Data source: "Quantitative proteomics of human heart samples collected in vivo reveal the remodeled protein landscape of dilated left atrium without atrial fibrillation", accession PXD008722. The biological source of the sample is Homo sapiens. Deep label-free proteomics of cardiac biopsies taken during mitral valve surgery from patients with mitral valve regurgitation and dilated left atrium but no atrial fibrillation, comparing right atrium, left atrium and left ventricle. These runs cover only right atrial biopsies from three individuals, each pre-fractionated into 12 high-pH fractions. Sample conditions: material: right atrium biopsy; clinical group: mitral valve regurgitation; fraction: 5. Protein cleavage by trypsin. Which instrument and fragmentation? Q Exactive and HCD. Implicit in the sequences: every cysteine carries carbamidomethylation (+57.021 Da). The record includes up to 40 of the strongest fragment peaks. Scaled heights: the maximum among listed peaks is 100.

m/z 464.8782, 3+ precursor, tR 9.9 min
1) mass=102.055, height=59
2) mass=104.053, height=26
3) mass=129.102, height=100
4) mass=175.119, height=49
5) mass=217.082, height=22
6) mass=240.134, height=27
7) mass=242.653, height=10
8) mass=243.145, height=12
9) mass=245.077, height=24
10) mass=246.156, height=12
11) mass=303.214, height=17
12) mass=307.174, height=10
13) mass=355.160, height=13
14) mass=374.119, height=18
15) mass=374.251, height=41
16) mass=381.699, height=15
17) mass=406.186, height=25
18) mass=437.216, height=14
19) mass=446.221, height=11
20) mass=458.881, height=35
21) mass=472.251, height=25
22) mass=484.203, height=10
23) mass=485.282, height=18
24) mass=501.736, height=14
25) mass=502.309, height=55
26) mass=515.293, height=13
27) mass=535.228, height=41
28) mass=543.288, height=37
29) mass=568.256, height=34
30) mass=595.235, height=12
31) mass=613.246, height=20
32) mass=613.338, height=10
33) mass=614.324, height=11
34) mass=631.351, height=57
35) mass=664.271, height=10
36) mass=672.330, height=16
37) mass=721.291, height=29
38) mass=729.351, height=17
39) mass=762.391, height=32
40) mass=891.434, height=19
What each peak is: [(175.119, "y1 +R"), (246.156, "y2 +A"), (406.186, "y3 +C"), (535.228, "y4 +E"), (664.271, "y5 +E"), (721.291, "y6 +G"), (472.251, "b4"), (543.288, "b5 +A"), (672.330, "b6 +E"), (729.351, "b7 +G"), (515.293, "a5"), (102.055, "immonium E")]
First choice: DRTVAEGEECAR
Assignment confidence: 99%
Error: +2.0 ppm; Share of listed intensity explained: 32%; Cleavages seen: 8 of 11; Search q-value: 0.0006; From protein: Caveolae-associated protein 4 (CAVIN4, Q5BKX8)